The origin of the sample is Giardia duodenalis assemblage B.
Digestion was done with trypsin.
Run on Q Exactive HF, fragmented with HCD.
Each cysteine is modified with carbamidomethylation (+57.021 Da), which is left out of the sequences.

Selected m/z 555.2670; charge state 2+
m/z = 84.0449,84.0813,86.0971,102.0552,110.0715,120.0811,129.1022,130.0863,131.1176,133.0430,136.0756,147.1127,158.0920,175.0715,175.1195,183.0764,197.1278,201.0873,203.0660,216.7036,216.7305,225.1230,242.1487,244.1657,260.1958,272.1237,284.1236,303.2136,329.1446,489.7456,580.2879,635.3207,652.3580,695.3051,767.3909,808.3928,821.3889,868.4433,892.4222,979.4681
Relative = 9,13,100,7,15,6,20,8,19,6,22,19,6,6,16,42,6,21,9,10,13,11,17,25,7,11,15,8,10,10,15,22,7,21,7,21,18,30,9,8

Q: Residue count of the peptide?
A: Residues: 10.

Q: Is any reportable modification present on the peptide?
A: Modifications to report: none.

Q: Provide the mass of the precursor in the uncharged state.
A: With 1.00728 as the proton mass, (m/z − 1.00728) × 2 = 1108.519 Da.

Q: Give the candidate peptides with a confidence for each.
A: DSVLDYNGAR
Conf.: 99%
Other candidates: -

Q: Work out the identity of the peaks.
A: 86.10 Imm-L/I; 136.08 Imm-Y; 158.09 y1-NH3; 175.07 a2; 175.12 y1; 203.07 b2; 284.12 b3-H2O; 580.29 y5; 695.31 y6; 808.39 y7

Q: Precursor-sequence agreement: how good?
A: Using the theoretical m/z of 555.2647, one obtains an error of +4.1 ppm.

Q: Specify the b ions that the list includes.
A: b2.

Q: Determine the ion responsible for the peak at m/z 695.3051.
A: Ion y6 is the peak at m/z 695.3051: the last 6 residues (DYNGAR), charge 1+.